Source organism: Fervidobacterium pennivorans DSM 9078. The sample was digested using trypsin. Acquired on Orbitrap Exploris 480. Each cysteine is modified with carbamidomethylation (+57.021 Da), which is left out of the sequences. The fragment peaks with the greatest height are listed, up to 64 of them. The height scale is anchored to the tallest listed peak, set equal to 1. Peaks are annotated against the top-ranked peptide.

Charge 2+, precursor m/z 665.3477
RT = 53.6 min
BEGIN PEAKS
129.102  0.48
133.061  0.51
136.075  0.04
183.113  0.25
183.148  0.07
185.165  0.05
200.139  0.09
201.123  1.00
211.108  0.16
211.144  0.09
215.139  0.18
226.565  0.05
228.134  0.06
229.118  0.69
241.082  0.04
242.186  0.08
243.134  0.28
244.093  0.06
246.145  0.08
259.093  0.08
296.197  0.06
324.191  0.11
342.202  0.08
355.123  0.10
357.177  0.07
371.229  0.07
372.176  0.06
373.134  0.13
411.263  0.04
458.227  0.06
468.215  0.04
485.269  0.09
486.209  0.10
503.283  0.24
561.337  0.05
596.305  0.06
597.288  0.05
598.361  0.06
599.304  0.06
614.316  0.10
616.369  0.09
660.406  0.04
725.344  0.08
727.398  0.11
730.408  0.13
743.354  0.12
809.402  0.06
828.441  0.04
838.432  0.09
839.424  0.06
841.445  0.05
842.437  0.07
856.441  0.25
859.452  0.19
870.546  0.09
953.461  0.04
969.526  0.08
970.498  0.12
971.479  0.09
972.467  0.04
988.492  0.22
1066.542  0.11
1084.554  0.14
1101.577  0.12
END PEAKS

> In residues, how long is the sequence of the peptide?
Number of residues: 11.

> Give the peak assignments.
201.123	a2
229.118	b2
133.061	y1
243.134	internal-IE
503.283	y4
988.492	y8
859.452	y7
215.139	internal-IE-CO
211.108	b2-H2O
1084.554	b9
730.408	y6
373.134	internal-EEN
1101.577	y9
324.191	b3-H2O
1066.542	b9-H2O
355.123	internal-EEN-H2O
485.269	y4-H2O
616.369	y5
246.145	y2
342.202	b3
259.093	internal-EE
242.186	internal-LK
357.177	y3-H2O
371.229	internal-LKE
598.361	y5-H2O
372.176	internal-IEE
809.402	b7-H2O
244.093	internal-EN
228.134	y2-H2O
841.445	y7-H2O
241.082	internal-EE-H2O

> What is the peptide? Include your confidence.
#1 EVIEENLKELN (confidence 99%)

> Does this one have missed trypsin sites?
Yes; the enzyme missed 1, after K8.

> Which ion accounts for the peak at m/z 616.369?
The signal at m/z 616.369 corresponds to y5, namely the last 5 residues (LKELN), charge 1+.

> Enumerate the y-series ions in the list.
y1, y2, y4, y5, y6, y7, y8 and y9.